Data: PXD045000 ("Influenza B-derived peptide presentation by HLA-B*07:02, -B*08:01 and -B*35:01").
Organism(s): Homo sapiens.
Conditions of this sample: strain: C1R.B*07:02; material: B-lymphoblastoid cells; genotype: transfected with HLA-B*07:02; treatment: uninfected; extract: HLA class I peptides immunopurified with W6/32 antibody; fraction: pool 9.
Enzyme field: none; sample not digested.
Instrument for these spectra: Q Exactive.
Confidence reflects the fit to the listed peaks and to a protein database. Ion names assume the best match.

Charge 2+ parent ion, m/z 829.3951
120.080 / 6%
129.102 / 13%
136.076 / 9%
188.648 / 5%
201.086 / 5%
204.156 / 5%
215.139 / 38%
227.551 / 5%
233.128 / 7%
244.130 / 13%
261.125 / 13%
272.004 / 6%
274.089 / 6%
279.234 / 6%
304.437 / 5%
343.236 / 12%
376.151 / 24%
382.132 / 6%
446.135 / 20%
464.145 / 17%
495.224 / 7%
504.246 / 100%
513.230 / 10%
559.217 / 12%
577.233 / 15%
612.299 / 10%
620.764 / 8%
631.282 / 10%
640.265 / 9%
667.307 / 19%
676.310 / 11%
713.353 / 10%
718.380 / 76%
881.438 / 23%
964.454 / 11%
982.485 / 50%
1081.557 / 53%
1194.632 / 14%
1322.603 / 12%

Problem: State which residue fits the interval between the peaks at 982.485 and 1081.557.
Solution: Measured gap 99.072 versus residue mass 99.068: a match to valine (V).

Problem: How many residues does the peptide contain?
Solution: 15 amino acid residues.

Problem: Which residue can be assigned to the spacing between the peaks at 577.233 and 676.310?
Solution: The difference is 99.077, which corresponds to valine (V), residue mass 99.068.

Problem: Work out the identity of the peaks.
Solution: y2 at 215.139, y3 at 343.236, y6 at 718.380, y7 at 881.438, y8 at 982.485, y9 at 1081.557, y10 at 1194.632, b5 at 464.145, b6 at 577.233, b7 at 676.310, b5-H2O at 446.135, b6-CH4SO at 513.230, b6-H2O at 559.217, b7-CH4SO at 612.299, int DK at 244.130, int M(ox)L at 261.125, int PYD at 376.151, int PYDK at 504.246, immonium Y at 136.076

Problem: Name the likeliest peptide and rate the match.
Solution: DGGSM(ox)LVTYPYDKPV
Probability: 0.99
Other possibilities: nothing close

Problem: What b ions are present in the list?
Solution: b5, b6 and b7.

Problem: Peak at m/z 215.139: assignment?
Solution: The signal at m/z 215.139 is annotated y2: the last 2 residues (PV), charge 1+.

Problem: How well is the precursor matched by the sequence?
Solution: Expected m/z 829.3925; deviation +3.1 ppm.